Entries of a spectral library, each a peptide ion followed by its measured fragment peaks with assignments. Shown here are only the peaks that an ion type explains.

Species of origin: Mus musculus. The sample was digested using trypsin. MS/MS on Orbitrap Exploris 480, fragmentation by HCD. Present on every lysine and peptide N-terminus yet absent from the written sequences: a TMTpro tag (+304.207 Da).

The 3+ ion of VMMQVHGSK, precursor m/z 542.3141
- 893.496 = 353 = b5
- 865.501 = 56 = a5
- 794.428 = 793 = b4
- 766.433 = 147 = a4
- 732.436 = 386 = y4
- 666.368 = 541 = b3
- 595.378 = 999 = y3
- 538.356 = 334 = y2
- 535.327 = 671 = b2
- 520.343 = 43 = y2-H2O
- 515.781 = 57 = b6++
- 471.774 = 40 = y6-NH3++
- 451.323 = 292 = y1
- 404.285 = 316 = b1
- 391.148 = 51 = internal MMQ
- 376.290 = 60 = a1
- 366.723 = 316 = y4++
- 357.717 = 47 = y4-H2O++
- 305.216 = 155 = tag ion
- 195.089 = 160 = internal HG
- 167.094 = 45 = internal HG-CO
Confidence in the match: confident